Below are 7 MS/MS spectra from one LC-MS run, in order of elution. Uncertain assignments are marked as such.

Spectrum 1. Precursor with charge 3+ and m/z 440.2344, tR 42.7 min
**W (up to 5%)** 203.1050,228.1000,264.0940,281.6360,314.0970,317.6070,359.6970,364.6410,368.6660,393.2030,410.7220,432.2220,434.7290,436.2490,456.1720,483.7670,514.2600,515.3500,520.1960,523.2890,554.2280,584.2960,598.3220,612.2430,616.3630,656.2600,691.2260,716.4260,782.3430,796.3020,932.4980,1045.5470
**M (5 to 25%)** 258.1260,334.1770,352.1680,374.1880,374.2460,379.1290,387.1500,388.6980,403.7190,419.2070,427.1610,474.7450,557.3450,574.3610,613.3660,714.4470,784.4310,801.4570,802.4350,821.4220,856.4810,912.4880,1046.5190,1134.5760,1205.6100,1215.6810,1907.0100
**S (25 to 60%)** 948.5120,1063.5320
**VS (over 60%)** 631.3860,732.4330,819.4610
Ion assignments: {"y3": 374.2460, "y5": 574.3610, "y6": 631.3860, "y7": 732.4330, "y8": 819.4610, "y9": 948.5120, "y10": 1063.5320, "y11": 1134.5760, "y12": 1205.6100, "y5-NH3": 557.3450, "y6-H2O": 613.3660, "y8-H2O": 801.4570, "y8-NH3": 802.4350, "y10-H2O": 1045.5470, "y10-NH3": 1046.5190, "int. AADE": 387.1500}
Leading candidate: LAADESTGSIAKR
Confidence: high
Other contenders: nothing close
Mods: none
Precursor mass error: -5.7 ppm
Cleavages seen: 9 of 12
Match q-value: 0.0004
From protein: Fructose-bisphosphate aldolase A (ALDOA, P04075)
Species: Homo sapiens

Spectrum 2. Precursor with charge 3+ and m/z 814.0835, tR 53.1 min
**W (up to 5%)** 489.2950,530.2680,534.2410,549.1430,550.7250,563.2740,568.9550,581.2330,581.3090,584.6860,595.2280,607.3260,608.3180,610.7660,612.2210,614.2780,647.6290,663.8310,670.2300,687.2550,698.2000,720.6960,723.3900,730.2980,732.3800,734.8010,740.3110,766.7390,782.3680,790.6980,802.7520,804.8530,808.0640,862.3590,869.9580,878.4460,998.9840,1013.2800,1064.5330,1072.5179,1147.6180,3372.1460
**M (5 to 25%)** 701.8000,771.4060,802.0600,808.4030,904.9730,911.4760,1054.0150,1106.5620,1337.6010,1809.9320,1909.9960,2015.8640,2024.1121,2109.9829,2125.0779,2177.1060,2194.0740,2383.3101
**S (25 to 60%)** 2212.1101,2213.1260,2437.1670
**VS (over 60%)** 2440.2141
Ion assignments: {"y15²⁺": 904.9730, "y16": 1909.9960, "y18": 2125.0779, "y19": 2212.1101, "y19²⁺": 1106.5620, "b18²⁺": 998.9840, "b19": 2109.9829, "y19-H2O": 2194.0740, "b6-H2O": 614.2780, "precursor-H2O³⁺": 808.0640, "precursor-NH3³⁺": 808.4030, "precursor": 2440.2141, "y19 13C": 2213.1260}
Leading candidate: EVSTNTAM[Dioxidation]IQTSKTEITELRR
Confidence: very low
Other contenders: nothing close

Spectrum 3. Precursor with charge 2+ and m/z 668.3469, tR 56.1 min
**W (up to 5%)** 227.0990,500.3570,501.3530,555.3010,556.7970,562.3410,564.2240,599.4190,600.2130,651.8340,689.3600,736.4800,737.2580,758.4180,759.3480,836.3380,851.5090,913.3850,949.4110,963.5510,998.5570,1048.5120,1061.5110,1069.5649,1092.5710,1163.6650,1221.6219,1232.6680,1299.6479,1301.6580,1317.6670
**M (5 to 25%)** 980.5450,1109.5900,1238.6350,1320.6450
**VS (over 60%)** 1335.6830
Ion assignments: {"y4": 500.3570, "y5": 599.4190, "y6": 736.4800, "y7": 851.5090, "y8": 980.5450, "y9": 1109.5900, "y9²⁺": 555.3010, "y10": 1238.6350, "b2": 227.0990, "b5": 600.2130, "b7": 836.3380, "b8": 949.4110, "b9": 1048.5120, "y9-NH3": 1092.5710, "y10-NH3": 1221.6219, "precursor": 1335.6830}
Leading candidate: PEEEDHVLVLR
Confidence: high
Other contenders: nothing close
Mods: none
Precursor mass error: -2.8 ppm
Cleavages seen: 9 of 10
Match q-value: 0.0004
From protein: Protein disulfide-isomerase (P4HB, P07237)
Species: Homo sapiens

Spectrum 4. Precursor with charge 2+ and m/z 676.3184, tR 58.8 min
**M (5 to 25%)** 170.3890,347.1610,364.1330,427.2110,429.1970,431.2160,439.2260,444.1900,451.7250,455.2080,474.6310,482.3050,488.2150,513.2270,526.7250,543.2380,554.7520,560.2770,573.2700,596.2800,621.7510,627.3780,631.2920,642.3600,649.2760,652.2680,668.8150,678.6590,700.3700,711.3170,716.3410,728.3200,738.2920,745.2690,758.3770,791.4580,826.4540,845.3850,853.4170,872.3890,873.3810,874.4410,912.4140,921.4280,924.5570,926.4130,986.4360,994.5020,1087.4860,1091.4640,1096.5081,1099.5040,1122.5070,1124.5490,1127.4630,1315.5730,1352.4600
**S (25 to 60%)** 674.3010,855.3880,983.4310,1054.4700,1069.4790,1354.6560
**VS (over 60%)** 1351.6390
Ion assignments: {"b6": 674.3010, "b8": 872.3890, "b9": 986.4360, "b10": 1087.4860, "y8-H2O": 921.4280, "b10-H2O": 1069.4790, "precursor": 1351.6390}
Leading candidate: NQVAM[Oxidation]NPTNTVF
Confidence: very low
Other contenders: nothing close

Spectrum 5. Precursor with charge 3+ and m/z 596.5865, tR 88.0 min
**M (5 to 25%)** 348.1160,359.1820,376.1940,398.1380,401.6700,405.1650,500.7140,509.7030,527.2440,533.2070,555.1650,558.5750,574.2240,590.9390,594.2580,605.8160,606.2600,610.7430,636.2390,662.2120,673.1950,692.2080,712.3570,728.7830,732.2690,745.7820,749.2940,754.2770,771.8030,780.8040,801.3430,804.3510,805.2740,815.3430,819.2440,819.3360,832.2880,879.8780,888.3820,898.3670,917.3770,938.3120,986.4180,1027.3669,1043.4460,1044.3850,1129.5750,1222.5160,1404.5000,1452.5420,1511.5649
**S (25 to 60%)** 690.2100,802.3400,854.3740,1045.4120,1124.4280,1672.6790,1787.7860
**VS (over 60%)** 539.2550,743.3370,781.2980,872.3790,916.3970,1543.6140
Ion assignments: {"y3": 376.1940, "y4": 539.2550, "y6": 743.3370, "y7": 872.3790, "y8": 986.4180, "y12²⁺": 781.2980, "b6": 802.3400, "b8": 1045.4120, "y7-H2O": 854.3740, "y10-NH3²⁺": 636.2390, "y11-H2O²⁺": 728.7830, "b7-H2O": 898.3670}
Leading candidate: LISWYDNEFGYSNR with an aluminium ion in place of three protons (+23.958 Da) (unlocalised)
Confidence: low
Other contenders: nothing close

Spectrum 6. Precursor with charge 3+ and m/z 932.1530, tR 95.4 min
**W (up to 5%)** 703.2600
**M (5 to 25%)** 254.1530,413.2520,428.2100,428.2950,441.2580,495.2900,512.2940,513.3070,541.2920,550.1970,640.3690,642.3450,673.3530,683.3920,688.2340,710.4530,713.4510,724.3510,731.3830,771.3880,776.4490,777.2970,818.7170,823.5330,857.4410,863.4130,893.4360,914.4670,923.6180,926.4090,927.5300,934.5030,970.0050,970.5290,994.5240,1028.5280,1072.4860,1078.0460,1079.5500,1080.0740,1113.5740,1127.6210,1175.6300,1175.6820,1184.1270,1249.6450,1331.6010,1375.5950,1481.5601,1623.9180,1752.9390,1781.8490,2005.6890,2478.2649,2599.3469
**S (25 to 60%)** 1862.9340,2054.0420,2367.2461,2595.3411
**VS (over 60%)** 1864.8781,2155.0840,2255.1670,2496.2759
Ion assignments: {"y4": 428.2950, "y7": 710.4530, "y8": 823.5330, "y15": 1623.9180, "y16": 1752.9390, "y18²⁺": 970.0050, "y19": 2054.0420, "y20": 2155.0840, "y20²⁺": 1078.0460, "y22": 2367.2461, "y22²⁺": 1184.1270, "y23": 2496.2759, "y24": 2595.3411, "b4": 428.2100, "b5": 541.2920, "b6": 640.3690, "y22-NH3²⁺": 1175.6300, "y23-H2O": 2478.2649}
Leading candidate: AQVEIVTDGEEPAEM[Dioxidation]IQVLGPKPALK
Confidence: low
Other contenders: nothing close

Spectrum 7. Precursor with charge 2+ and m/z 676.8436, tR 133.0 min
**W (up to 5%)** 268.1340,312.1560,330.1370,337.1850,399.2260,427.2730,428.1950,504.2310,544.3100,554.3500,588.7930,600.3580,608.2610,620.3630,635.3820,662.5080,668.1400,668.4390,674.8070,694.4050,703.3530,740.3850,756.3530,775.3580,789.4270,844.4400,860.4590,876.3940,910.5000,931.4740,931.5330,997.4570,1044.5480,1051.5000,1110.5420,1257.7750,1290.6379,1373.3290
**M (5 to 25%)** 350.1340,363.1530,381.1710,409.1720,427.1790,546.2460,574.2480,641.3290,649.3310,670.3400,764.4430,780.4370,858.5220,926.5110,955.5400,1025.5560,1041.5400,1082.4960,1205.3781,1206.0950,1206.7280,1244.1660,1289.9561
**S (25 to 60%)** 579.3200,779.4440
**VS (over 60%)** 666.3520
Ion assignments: {"y4": 579.3200, "y5": 666.3520, "y6": 779.4440, "y7": 926.5110, "y8": 1041.5400, "y9": 1110.5420, "b3": 312.1560, "b4": 427.1790, "b5": 574.2480, "y5-NH3": 649.3310, "b4-H2O": 409.1720, "b7-H2O": 756.3530}
Leading candidate: ELS[Dehydrated]DFISYLQR
Confidence: medium
Other contenders: E[Dehydrated]LSDFISYLQR, very low; ELSD[Dehydrated]FISYLQR, very low
From protein: Protein disulfide-isomerase A3 (PDIA3, P30101)
Species: Homo sapiens

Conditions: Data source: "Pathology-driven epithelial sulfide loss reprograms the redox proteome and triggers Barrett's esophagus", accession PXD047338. The sample was taken from Homo sapiens. The study examines protein persulfidation and total proteome changes in esophageal epithelium across healthy squamous, reflux-exposed (GERD) and metaplastic (Barrett's esophagus) tissue from patients. Experimental models altering hydrogen sulfide levels are also used. The sample: material: esophageal biopsy. For digestion, trypsin was used. The peptides were measured on timsTOF Pro 2.